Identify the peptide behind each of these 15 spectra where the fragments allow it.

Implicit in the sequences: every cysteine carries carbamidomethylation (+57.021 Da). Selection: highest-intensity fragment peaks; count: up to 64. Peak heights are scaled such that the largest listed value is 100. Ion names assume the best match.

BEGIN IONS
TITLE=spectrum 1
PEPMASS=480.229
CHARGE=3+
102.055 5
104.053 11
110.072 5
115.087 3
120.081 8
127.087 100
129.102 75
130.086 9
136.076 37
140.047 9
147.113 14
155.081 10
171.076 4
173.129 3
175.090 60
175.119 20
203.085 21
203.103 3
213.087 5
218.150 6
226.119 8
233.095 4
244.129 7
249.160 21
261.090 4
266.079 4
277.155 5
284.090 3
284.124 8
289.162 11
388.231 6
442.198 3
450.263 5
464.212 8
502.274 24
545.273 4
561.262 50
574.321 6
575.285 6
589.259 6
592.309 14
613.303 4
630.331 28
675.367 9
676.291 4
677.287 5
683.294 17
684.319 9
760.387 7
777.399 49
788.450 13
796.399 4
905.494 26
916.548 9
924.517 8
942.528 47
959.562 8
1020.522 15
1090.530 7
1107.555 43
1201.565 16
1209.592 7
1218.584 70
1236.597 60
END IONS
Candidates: not identified

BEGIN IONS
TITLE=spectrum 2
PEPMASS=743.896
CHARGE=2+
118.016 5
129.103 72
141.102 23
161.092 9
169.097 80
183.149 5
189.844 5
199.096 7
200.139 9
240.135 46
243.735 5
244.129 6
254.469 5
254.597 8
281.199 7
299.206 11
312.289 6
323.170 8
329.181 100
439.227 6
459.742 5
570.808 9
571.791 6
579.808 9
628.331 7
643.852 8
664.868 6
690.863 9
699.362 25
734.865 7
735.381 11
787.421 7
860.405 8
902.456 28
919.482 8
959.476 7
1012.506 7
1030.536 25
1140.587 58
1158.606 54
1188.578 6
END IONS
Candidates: no reliable match

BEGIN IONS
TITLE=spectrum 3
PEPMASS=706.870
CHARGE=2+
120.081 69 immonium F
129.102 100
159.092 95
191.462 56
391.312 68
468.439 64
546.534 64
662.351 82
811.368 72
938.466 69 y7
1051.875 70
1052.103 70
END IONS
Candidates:
1. KQAFNEYKTQR (tentative, 60%)

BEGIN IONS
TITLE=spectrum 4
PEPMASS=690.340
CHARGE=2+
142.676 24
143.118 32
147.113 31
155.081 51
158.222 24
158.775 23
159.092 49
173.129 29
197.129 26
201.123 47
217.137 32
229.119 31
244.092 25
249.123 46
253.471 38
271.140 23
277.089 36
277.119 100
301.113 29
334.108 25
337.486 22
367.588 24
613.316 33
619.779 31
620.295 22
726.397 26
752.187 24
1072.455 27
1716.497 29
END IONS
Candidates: no peptide assigned

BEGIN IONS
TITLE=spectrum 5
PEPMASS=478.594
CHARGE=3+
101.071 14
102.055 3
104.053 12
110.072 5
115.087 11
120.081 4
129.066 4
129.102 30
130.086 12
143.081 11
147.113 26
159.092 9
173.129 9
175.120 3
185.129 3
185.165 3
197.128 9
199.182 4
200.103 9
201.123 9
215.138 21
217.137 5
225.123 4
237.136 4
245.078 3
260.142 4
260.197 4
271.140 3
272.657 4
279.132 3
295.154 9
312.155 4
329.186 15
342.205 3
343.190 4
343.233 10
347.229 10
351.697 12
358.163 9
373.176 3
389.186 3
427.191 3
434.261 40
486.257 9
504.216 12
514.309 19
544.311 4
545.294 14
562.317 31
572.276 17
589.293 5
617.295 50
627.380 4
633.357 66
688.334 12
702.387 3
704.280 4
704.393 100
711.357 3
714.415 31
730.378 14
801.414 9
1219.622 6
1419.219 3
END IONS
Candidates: unassigned

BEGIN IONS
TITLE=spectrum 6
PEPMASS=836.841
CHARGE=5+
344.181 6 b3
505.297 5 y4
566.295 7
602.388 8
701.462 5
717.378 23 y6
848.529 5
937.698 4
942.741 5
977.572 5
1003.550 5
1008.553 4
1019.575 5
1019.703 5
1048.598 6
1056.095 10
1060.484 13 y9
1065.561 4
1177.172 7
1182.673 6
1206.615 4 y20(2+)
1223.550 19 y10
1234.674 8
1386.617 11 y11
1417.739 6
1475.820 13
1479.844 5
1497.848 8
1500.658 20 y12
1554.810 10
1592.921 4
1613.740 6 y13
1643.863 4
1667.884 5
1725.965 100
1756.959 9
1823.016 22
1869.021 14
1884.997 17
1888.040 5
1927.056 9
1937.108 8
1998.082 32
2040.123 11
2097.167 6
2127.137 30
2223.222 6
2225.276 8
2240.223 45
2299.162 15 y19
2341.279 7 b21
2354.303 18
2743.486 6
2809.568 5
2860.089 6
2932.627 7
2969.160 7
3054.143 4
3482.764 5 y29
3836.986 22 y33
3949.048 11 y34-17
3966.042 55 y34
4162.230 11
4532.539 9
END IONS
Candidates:
1. TLEAGLIPFRDFASLHLFALQLLINYYNNDPDTKEK (fairly confident, 90%)
Protein: Uncharacterized protein (NEMVEDRAFT_v1g247512, A7SUN8) | Residues whose order the peaks leave open: T1-L2, A4-I7, P8-H16, F18-Q21, N28-D30, P31-D32, T33-K36

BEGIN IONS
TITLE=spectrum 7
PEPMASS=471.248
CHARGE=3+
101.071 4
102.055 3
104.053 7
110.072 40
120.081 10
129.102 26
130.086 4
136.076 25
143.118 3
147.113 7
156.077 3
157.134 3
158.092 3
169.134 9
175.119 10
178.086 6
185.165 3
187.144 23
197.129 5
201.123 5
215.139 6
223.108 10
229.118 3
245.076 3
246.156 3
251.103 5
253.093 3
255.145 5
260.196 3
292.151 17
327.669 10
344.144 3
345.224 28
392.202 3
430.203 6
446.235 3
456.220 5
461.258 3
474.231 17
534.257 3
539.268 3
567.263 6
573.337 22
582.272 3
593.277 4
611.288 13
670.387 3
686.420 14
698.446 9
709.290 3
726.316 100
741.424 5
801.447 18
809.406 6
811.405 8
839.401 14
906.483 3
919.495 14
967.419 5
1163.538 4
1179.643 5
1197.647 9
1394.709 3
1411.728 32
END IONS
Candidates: no reliable match

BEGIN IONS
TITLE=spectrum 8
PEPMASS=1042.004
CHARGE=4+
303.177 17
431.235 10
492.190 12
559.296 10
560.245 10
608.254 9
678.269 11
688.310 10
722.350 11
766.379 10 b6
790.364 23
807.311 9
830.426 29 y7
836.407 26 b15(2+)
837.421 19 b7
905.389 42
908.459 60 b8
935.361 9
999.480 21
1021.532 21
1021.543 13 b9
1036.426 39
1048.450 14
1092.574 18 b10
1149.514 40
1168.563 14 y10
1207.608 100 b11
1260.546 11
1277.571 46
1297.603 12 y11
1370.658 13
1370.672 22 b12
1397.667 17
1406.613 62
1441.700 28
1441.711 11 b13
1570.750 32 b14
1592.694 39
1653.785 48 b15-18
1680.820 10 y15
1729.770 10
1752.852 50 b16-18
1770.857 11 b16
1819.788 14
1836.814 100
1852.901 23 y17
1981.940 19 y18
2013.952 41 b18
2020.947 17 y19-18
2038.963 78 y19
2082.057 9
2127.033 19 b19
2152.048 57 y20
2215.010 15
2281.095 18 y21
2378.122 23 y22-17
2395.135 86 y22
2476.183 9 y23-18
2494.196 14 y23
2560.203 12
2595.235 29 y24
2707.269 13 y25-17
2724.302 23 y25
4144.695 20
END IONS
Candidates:
1. RHETLEAAIADYAETVNELGETANGLVESNHPESEQIK (confident, 99%)
Protein: Spectrin beta chain (NEMVEDRAFT_v1g165235, A7S1C0) | Residues whose order the peaks leave open: R1-E6, T22-A23, N24-V27, S29-H31, P32-K38

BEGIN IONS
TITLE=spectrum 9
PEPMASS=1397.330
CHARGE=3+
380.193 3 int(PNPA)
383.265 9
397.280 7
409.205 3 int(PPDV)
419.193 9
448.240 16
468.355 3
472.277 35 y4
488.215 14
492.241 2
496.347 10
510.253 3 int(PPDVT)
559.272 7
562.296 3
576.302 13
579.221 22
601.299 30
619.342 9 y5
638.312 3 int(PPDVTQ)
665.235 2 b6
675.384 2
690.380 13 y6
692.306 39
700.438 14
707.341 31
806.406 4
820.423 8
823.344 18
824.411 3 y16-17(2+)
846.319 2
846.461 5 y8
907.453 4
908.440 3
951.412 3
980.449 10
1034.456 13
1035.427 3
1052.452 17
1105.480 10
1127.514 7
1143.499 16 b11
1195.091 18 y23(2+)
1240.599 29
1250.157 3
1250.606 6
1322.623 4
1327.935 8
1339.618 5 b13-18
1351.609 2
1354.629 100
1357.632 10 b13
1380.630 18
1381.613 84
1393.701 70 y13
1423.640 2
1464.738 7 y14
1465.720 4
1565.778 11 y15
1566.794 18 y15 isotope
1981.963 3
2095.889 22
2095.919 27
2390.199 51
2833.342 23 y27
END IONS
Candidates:
1. AYDADEPNPAVTIPDMTPPDVTQSVTAPDATYGVAFPDLK (fairly confident, 90%)
Protein: Macrophage mannose receptor 1-like (NEMVEDRAFT_v1g196785, A7RGD7) | Residues whose order the peaks leave open: A1-E6, P7-V11, T12-I13, P14-T17, P18-V25, P28-Y32, G33-V34, P37-K40

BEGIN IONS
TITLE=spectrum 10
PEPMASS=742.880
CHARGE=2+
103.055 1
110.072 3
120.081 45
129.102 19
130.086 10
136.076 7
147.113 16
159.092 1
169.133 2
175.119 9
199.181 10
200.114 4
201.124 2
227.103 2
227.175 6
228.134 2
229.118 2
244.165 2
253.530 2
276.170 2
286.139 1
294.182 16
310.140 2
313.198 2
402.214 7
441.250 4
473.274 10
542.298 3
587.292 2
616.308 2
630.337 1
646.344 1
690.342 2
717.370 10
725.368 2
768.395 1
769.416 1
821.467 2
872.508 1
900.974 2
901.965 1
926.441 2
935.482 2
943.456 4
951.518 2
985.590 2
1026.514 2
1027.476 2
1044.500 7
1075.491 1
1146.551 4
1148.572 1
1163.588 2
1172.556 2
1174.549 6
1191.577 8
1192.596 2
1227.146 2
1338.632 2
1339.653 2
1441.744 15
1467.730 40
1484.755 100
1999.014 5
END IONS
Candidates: unidentified

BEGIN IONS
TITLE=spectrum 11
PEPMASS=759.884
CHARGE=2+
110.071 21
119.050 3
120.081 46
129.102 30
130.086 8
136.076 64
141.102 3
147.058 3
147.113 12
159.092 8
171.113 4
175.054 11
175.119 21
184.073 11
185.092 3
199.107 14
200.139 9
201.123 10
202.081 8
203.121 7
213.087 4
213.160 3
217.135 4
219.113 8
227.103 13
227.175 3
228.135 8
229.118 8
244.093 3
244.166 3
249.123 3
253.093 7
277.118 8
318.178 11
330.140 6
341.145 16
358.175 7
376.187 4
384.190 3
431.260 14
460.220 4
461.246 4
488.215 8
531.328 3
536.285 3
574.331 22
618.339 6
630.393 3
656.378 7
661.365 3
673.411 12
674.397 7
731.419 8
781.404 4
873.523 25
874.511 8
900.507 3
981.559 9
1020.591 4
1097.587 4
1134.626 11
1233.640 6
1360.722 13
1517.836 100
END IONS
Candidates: none found

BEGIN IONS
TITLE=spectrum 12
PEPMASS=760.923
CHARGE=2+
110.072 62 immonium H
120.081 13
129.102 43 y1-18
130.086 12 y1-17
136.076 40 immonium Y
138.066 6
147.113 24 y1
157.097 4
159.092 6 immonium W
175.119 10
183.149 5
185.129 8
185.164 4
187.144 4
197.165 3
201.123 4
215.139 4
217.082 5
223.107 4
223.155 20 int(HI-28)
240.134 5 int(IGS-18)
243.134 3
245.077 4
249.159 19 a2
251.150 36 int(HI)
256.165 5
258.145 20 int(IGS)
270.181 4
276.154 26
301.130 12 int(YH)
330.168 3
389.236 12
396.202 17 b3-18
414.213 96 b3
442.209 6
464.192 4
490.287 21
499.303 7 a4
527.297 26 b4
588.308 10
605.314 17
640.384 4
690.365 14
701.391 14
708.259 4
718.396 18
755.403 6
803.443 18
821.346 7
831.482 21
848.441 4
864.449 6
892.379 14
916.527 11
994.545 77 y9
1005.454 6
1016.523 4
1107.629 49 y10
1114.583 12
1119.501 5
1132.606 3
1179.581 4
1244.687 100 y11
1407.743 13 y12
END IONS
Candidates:
1. IYHIGSHLPGWLK (tentative, 60%)

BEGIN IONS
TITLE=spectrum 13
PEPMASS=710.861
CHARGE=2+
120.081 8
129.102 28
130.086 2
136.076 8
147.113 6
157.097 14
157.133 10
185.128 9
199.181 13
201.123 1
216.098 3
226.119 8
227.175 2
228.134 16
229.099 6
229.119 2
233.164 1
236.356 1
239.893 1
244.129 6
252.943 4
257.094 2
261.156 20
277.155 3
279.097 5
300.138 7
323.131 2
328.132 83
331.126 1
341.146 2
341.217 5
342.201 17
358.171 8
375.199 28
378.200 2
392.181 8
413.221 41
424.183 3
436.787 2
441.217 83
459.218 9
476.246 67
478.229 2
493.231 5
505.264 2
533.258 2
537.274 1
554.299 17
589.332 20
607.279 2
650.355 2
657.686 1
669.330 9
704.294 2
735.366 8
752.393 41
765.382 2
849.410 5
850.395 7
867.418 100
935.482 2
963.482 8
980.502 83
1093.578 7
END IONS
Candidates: none found

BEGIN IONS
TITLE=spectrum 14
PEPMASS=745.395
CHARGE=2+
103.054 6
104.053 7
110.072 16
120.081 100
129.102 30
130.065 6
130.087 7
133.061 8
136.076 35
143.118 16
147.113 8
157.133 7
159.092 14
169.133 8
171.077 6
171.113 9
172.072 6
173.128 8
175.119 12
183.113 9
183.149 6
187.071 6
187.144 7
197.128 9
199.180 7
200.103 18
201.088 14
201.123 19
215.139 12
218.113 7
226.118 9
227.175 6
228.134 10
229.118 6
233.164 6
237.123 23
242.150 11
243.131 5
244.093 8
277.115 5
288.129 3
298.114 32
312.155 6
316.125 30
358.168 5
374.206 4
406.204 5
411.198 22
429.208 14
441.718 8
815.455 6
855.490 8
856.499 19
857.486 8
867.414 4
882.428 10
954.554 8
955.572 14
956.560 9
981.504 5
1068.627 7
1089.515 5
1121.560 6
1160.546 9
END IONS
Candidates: no peptide assigned

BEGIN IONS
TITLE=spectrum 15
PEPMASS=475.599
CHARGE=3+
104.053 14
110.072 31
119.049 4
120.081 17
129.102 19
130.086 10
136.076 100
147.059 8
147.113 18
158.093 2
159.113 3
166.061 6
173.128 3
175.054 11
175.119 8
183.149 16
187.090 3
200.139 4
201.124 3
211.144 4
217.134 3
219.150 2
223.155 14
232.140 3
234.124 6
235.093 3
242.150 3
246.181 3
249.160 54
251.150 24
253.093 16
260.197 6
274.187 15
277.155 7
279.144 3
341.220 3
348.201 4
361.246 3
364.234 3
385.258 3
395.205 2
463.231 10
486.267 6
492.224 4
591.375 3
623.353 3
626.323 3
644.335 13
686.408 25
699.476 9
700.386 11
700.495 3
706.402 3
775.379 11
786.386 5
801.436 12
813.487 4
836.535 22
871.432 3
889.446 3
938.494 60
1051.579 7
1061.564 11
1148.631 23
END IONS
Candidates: not identified

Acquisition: Source species: Nematostella vectensis. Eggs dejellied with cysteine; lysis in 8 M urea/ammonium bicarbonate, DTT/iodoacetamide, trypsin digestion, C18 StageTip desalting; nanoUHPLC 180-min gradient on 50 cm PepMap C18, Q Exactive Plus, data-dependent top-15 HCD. Peptides were produced with trypsin as the protease. Note that fragments of known charge are reported as if singly charged.